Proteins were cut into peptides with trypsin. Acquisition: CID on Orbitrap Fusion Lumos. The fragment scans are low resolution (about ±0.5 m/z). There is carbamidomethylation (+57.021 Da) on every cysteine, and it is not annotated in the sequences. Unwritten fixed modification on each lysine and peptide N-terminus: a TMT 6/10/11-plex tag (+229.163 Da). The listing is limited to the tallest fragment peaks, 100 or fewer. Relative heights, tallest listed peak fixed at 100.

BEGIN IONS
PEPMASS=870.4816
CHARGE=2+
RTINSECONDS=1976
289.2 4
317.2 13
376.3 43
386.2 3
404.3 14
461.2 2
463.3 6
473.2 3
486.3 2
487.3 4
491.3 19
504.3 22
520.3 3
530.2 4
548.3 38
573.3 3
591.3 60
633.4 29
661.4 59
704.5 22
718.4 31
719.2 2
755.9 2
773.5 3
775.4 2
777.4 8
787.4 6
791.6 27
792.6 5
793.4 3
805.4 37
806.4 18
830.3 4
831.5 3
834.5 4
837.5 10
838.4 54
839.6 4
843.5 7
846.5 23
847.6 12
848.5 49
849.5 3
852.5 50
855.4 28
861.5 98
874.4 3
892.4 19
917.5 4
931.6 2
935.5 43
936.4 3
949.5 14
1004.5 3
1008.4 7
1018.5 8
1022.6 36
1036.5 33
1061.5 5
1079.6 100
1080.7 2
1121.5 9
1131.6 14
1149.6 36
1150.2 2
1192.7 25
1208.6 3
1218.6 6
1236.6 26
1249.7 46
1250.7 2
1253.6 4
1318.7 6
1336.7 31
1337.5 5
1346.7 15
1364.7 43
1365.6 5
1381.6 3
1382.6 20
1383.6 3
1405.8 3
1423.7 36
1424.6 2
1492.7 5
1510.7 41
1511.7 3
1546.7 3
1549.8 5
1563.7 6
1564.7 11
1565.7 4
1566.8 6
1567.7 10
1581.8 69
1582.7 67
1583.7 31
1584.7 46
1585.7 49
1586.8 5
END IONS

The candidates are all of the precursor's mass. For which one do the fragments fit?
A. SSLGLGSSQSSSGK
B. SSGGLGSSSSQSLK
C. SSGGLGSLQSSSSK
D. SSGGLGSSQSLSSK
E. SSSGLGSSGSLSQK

Answer: E
b and y ions with a match: 8 for A, 12 for B, 10 for C, 9 for D and 26 for E.

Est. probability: 99%
Labelled peaks: a(1) 289.2, b(1) 317.2, y(1) 376.3, b(2)-H2O 386.2, b(2) 404.3, a(3) 463.3, b(3)-H2O 473.2, y(2)-H2O 486.3, y(2)-NH3 487.3, b(3) 491.3, y(2) 504.3, a(4) 520.3, b(4)-H2O 530.2, b(4) 548.3, y(3)-H2O 573.3, y(3) 591.3, a(5) 633.4, b(5) 661.4, y(4) 704.5, b(6) 718.4, y(5)-H2O 773.5, a(7) 777.4, b(7)-H2O 787.4, y(5) 791.6, y(5) iso1 792.6, b(7) 805.4, b(7) iso1 806.4, y(6) 848.5, y(6) iso1 849.5, precursor-H2O²⁺ 861.5, b(8)-H2O 874.4, b(8) 892.4, y(7)-H2O 917.5, y(7) 935.5, y(7) iso1 936.4, b(9) 949.5, y(8)-H2O 1004.5, b(10)-H2O 1018.5, y(8) 1022.6, b(10) 1036.5, y(9)-H2O 1061.5, y(9) 1079.6, y(9) iso1 1080.7, a(11) 1121.5, b(11)-H2O 1131.6, b(11) 1149.6, y(10) 1192.7, a(12) 1208.6, b(12)-H2O 1218.6, b(12) 1236.6, y(11) 1249.7, y(11) iso1 1250.7, y(12)-H2O 1318.7, y(12) 1336.7, y(12) iso1 1337.5, b(13)-H2O 1346.7, b(13) 1364.7, b(13) iso1 1365.6, y(13)-H2O 1405.8, y(13) 1423.7, y(13) iso1 1424.6